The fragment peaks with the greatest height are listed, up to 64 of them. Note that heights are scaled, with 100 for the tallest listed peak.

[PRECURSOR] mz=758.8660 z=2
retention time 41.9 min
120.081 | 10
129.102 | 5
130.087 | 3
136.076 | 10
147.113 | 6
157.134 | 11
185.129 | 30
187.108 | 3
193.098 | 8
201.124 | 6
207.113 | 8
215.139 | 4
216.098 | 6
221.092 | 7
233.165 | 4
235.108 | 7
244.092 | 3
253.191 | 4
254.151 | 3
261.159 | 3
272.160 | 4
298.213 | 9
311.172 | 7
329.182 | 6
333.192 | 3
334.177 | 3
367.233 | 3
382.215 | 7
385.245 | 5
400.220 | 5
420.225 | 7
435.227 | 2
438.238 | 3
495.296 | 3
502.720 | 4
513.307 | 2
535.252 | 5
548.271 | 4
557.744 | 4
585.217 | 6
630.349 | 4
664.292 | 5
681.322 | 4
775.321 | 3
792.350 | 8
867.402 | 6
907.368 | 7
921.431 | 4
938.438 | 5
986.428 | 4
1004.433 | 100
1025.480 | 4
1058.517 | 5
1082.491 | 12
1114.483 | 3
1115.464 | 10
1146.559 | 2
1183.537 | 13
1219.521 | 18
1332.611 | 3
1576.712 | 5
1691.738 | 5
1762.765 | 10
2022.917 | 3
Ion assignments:
| m/z | ion |
|---|---|
| 147.113 | y1 +K |
| 333.192 | y2 +W |
| 420.225 | y3 +S |
| 535.252 | y4 +D |
| 664.292 | y5 +E |
| 792.350 | y6 +Q |
| 1004.433 | y8 +PD |
| 502.720 | y8++ |
| 1219.521 | y10 +SQ |
| 1332.611 | y11 +L |
| 185.129 | b2 +LA |
| 298.213 | b3 +L |
| 385.245 | b4 +S |
| 513.307 | b5 +Q |
| 129.102 | y1-H2O |
| 130.087 | y1-NH3 |
| 775.321 | y6-NH3 |
| 986.428 | y8-H2O |
| 1114.483 | y9-H2O |
| 1115.464 | y9-NH3 |
| 557.744 | y9-H2O++ |
| 367.233 | b4-H2O |
| 495.296 | b5-H2O |
| 157.134 | a2 |
| 201.124 | internal LS |
| 216.098 | internal SQ |
| 244.092 | internal DQ |
| 254.151 | internal ALS-H2O |
| 272.160 | internal ALS |
| 311.172 | internal LSQ-H2O |
| 329.182 | internal LSQ |
| 400.220 | internal ALSQ |
| 585.217 | internal PDQED |
ID: LALSQPDQEDSWK
How sure: 99%
Also possible: none found
Precursor mass error: -2.0 ppm
Cleavages seen: 10 of 12
Protein: HECT-type E3 ubiquitin transferase (SMACR_06263, A0A8S8ZDN5)
Residues: 266-278
Species: Sordaria macrospora
Precursor neutral mass: 1515.717 Da

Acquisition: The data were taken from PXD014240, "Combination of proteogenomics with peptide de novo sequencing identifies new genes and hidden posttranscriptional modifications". Species of origin: Sordaria macrospora. Protein cleavage by trypsin.